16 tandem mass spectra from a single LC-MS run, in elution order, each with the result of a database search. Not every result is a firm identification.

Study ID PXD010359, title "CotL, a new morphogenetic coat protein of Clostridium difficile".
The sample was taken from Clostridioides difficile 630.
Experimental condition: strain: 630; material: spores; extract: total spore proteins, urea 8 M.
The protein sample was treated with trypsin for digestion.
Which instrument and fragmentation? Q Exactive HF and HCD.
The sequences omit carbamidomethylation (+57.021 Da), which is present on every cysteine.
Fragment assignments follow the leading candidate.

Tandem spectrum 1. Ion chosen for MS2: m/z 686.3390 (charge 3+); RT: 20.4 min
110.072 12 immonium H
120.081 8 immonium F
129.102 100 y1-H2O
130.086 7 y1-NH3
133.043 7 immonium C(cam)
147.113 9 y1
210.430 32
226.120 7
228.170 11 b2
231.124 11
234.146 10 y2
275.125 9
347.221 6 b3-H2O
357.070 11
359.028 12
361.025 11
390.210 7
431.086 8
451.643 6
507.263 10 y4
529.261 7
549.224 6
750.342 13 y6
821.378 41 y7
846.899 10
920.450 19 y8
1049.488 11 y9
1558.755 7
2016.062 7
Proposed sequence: VKHHFDDKEVANECLSK picked at isotope +1
Estimated probability: 0.99
Bonds covered: 8 of 16
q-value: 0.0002
Measured neutral mass: 2055.995 Da (M+1 peak)

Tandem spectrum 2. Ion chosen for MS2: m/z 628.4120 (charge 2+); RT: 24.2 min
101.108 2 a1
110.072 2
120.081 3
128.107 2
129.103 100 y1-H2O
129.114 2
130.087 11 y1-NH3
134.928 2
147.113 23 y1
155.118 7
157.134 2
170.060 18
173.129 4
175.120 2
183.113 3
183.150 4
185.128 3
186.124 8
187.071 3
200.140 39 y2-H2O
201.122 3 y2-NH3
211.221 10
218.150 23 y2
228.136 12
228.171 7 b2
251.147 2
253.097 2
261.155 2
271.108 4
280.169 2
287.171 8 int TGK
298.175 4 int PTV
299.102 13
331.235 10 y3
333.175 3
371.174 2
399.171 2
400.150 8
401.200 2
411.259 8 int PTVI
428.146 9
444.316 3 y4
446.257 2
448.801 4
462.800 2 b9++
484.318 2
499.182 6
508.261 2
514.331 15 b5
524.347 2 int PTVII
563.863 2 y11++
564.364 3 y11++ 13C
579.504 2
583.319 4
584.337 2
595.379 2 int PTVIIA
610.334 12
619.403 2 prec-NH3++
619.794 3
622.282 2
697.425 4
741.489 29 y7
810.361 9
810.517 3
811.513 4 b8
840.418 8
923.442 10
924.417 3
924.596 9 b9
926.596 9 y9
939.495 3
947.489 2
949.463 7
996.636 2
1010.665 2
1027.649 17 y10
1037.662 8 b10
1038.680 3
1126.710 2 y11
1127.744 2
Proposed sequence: KVTGKPTVIIAK picked at isotope +1
Estimated probability: 0.99
Bonds covered: 8 of 11
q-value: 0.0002
Measured neutral mass: 1254.809 Da (M+1 peak)

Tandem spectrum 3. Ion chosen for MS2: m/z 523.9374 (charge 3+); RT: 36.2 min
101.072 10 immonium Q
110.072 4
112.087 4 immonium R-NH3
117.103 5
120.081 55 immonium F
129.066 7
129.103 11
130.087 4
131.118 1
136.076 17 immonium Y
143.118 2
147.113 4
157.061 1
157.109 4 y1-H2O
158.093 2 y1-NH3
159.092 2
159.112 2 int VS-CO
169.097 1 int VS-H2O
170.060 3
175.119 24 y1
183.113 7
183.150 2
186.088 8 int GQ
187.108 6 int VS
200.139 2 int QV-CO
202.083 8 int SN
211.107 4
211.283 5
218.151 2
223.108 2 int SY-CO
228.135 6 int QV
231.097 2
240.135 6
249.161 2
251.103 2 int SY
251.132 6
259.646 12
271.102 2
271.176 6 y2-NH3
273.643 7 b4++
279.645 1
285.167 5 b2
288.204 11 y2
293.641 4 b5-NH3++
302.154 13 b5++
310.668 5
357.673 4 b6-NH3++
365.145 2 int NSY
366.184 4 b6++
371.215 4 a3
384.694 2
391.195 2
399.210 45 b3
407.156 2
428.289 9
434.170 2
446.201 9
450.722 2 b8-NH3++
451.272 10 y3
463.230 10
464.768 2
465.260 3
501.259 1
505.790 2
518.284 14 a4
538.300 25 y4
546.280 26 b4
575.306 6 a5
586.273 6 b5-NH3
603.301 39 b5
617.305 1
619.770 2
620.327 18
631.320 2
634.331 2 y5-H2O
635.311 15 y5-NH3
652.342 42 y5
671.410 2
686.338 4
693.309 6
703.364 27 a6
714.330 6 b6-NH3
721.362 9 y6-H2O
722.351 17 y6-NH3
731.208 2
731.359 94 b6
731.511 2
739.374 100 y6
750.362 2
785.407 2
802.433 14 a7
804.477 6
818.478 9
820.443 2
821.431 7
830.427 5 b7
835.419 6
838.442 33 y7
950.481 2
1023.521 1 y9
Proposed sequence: RQNFGQVSNSYIR picked at isotope +1
Estimated probability: 0.99
Bonds covered: 11 of 12
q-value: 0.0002
Measured neutral mass: 1568.790 Da (M+1 peak)

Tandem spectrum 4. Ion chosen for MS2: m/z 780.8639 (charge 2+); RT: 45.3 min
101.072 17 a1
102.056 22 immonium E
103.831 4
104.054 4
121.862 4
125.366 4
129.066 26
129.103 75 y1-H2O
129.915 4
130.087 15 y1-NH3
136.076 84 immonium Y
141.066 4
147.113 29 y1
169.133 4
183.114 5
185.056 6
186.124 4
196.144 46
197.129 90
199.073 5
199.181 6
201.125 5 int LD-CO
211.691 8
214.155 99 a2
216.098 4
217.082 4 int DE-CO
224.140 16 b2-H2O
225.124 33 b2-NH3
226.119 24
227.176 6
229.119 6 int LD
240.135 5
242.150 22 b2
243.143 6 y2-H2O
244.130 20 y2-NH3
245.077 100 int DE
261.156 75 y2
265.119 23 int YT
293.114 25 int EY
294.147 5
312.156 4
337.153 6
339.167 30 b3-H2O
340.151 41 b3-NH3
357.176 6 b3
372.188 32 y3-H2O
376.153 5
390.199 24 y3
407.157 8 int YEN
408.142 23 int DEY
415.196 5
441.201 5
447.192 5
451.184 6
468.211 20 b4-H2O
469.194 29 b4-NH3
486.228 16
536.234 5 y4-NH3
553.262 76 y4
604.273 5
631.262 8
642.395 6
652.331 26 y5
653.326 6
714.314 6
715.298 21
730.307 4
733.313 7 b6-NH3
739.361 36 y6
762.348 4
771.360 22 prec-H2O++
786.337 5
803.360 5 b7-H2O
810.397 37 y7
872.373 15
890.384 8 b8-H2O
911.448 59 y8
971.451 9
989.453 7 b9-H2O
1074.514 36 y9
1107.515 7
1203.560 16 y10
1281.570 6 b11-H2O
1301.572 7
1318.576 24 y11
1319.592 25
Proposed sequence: QLDEYTASVYENK picked at isotope +1
Estimated probability: 0.99
Bonds covered: 11 of 12
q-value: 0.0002
Measured neutral mass: 1559.713 Da (M+1 peak)

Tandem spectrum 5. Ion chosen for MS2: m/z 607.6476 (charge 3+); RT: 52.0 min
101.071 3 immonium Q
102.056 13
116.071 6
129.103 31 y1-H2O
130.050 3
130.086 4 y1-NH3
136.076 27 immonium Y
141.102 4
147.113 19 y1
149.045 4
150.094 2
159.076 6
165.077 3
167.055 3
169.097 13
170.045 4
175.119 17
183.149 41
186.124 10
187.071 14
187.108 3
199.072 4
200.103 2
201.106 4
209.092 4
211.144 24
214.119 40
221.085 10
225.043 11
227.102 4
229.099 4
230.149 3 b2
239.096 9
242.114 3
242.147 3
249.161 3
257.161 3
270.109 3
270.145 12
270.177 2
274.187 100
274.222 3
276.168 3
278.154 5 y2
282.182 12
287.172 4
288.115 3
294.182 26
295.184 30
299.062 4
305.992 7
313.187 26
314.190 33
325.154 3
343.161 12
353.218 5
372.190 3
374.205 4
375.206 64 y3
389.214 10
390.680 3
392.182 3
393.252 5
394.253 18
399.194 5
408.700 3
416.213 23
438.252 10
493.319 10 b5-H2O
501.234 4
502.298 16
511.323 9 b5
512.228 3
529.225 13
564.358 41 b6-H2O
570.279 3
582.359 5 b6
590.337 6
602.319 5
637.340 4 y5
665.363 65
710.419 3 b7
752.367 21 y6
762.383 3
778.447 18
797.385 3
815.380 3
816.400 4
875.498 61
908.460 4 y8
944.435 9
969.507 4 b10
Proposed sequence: KTPALAQSDGVDYVPMK picked at isotope +1
Estimated probability: 0.99
Bonds covered: 11 of 16
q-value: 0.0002
Measured neutral mass: 1819.921 Da (M+1 peak)

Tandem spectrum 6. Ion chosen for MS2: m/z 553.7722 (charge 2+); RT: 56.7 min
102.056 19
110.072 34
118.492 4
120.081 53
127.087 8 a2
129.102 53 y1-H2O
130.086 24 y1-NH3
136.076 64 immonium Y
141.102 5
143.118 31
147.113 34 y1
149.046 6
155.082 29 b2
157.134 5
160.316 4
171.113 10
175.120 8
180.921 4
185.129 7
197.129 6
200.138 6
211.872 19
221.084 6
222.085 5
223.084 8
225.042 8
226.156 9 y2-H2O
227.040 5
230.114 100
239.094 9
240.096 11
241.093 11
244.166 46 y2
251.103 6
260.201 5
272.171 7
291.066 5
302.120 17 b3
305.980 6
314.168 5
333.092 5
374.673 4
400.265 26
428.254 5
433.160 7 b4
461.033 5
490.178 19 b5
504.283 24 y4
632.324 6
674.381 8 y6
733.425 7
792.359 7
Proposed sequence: (+26.02)-AGM(+15.99)MGIPYPK
Estimated probability: 0.80
Other possibilities: (+26.02)-AGMM(+15.99)GIPYPK [0.05]
Same sequence; the site is what is uncertain.
Measured neutral mass: 1105.530 Da

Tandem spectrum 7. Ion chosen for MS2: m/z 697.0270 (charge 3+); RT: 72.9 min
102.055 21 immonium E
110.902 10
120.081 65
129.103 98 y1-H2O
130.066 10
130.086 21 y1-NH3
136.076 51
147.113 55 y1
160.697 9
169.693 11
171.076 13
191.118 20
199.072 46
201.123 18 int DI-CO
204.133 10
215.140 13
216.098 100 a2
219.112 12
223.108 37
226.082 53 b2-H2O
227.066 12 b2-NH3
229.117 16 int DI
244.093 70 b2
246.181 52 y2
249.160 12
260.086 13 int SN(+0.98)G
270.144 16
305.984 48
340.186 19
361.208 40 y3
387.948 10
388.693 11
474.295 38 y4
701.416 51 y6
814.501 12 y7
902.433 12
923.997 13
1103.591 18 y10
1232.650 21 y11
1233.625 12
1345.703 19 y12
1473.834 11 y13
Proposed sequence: NESN(+0.98)GIKLESSDINLIDVK
Estimated probability: 0.90
Bonds covered: 11 of 18
Measured neutral mass: 2088.059 Da

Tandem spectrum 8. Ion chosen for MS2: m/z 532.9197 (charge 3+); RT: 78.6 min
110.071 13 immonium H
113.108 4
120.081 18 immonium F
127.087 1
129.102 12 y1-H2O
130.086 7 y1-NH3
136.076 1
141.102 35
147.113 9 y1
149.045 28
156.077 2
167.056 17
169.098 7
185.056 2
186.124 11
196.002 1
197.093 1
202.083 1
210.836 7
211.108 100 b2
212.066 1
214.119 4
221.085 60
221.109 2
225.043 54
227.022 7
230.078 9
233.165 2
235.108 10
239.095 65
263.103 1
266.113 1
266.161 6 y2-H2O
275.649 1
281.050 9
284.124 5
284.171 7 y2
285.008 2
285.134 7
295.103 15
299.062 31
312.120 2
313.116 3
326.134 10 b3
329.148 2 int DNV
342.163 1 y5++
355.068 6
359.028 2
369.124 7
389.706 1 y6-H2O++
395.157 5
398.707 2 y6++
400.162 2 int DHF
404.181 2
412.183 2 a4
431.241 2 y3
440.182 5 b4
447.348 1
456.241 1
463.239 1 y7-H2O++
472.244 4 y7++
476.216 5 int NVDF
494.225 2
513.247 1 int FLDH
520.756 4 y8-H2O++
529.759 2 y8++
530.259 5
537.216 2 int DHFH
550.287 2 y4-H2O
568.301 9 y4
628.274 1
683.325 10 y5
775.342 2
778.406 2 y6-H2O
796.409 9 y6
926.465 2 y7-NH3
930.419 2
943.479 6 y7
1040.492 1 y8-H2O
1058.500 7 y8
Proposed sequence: IN(-17.03)DNVDFLDHFHK
Estimated probability: 0.70
Measured neutral mass: 1595.737 Da

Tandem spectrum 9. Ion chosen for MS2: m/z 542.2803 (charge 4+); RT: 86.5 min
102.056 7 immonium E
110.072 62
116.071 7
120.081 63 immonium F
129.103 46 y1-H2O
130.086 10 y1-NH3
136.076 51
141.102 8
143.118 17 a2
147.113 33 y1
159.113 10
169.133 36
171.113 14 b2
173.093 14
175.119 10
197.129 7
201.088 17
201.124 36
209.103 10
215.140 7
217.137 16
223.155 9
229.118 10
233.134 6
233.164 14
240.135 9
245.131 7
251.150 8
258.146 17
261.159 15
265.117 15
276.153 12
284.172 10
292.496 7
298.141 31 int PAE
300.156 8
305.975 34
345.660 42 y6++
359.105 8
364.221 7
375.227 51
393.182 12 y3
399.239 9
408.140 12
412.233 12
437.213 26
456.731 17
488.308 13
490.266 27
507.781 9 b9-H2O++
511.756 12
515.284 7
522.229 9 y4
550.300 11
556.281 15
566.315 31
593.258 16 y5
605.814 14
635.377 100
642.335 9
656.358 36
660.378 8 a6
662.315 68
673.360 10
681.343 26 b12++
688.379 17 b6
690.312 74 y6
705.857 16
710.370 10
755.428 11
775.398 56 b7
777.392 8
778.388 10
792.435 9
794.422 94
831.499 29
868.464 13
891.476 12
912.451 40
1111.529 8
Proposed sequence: AVRDFVSKELDTLPAEMDK picked at isotope +2
Estimated probability: 0.99
Bonds covered: 9 of 18
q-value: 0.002
Measured neutral mass: 2165.092 Da (M+2 peak)

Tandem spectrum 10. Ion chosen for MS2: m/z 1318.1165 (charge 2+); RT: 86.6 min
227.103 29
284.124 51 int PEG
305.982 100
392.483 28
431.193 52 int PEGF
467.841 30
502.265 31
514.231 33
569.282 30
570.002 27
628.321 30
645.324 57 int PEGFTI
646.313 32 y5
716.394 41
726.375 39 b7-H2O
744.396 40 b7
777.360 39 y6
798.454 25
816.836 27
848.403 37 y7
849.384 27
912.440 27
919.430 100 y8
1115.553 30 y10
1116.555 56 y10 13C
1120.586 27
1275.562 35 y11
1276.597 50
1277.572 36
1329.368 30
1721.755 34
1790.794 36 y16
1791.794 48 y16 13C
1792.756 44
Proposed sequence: VPEGFTIVANTNDCPVAAMENVER picked at isotope +2
Estimated probability: 0.40
Other possibilities: VPEGFTIVAN(+0.98)TNDCPVAAMENVER picked at isotope +1 [0.25]; VPEGFTIVANTN(+0.98)DCPVAAMENVER picked at isotope +1 [0.20]
Either deamidation, or the instrument picked a heavier isotope.
Measured neutral mass: 2634.218 Da (M+2 peak)

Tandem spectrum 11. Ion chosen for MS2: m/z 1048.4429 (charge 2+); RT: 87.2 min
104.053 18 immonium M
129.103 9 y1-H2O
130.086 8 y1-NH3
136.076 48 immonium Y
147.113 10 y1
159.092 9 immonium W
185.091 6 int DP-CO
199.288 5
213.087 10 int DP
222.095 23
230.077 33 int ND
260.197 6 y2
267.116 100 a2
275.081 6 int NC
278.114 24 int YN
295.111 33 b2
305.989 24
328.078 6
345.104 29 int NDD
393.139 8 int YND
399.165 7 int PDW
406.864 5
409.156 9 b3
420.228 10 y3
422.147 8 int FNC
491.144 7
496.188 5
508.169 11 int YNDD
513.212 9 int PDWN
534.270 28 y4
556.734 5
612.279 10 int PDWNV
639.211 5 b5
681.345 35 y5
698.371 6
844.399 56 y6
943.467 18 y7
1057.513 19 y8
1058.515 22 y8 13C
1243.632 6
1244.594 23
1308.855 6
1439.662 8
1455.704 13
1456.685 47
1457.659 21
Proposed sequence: MYNDDPDWNVYFNCLK picked at isotope +2
Estimated probability: 0.98
Bonds covered: 11 of 15
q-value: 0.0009
Measured neutral mass: 2094.871 Da (M+2 peak)

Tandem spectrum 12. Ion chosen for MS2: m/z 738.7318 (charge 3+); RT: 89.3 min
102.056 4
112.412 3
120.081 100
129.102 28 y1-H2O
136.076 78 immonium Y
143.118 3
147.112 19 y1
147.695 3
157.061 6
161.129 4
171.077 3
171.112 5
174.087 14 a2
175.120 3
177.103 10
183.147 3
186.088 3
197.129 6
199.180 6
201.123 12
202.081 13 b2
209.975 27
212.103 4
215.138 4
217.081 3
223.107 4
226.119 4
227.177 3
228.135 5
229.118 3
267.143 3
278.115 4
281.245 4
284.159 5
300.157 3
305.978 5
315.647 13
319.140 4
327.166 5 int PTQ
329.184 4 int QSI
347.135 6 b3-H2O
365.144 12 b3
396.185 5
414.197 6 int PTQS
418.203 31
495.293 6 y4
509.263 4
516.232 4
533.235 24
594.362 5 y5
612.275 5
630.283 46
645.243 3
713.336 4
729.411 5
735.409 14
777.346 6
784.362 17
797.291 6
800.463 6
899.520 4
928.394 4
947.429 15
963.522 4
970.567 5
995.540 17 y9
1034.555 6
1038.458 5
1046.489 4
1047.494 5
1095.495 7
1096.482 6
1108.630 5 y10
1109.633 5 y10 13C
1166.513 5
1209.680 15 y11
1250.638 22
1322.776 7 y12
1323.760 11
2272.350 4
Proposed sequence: NSYPTQSILTITSNVVYGKK picked at isotope +1
Estimated probability: 0.90
Bonds covered: 9 of 19
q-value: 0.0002
Measured neutral mass: 2213.174 Da (M+1 peak)

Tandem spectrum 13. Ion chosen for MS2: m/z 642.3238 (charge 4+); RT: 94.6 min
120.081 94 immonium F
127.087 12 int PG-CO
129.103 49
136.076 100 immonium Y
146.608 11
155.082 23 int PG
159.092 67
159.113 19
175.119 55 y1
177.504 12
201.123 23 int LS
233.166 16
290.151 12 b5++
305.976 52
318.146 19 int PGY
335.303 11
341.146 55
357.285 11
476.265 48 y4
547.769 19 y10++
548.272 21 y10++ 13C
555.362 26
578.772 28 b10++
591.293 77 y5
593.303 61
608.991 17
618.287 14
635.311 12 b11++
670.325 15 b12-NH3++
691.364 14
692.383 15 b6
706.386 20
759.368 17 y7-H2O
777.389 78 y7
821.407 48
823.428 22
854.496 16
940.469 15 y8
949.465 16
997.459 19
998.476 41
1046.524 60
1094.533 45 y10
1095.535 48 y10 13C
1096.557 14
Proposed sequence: KHQANLFDSDLSLPGYSVDAMVR picked at isotope +3
Estimated probability: 0.99
Bonds covered: 10 of 22
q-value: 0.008
Measured neutral mass: 2565.266 Da (M+3 peak)

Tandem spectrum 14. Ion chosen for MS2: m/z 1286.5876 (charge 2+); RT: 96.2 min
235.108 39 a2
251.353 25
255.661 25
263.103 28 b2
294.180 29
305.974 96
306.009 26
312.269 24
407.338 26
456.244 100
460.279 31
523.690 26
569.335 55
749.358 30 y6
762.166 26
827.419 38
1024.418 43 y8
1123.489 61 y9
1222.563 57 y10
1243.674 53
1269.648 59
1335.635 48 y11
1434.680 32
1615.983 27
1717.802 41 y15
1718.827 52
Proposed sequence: DFICFGNPDAVIVVCDATCLER picked at isotope +1
Estimated probability: 0.90
Bonds covered: 7 of 21
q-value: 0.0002
Measured neutral mass: 2571.161 Da (M+1 peak)

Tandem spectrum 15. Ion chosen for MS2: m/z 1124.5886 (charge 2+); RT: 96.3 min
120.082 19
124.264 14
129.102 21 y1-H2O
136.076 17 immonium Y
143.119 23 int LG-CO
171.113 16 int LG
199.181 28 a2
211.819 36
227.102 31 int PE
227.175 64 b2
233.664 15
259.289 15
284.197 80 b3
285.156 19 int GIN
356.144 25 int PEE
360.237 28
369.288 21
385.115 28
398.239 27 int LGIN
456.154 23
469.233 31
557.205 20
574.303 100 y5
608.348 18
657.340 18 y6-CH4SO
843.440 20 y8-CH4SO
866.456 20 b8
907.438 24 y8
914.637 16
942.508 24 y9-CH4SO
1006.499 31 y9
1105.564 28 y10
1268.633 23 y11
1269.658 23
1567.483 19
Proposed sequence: ILGINPEELYVVSVM(+15.99)PCVAK picked at isotope +1
Estimated probability: 0.80
Other possibilities: ILGIN(+0.98)PEELYVVSVM(+15.99)PCVAK [0.05]
Either deamidation, or the instrument picked a heavier isotope.
Measured neutral mass: 2247.163 Da (M+1 peak)

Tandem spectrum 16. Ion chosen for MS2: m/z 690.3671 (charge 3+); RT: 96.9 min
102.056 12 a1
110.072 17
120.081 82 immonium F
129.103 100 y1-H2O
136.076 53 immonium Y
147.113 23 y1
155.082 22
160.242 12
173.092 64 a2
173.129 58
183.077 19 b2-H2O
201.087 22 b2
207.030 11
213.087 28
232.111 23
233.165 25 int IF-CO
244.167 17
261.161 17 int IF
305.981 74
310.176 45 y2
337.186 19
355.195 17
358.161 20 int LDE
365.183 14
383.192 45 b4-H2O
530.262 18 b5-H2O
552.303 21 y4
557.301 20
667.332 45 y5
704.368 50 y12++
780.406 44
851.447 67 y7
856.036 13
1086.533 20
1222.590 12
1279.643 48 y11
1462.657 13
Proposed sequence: EASIFIKGEELALDELYK picked at isotope +1
Estimated probability: 0.99
Bonds covered: 8 of 17
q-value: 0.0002
Measured neutral mass: 2068.079 Da (M+1 peak)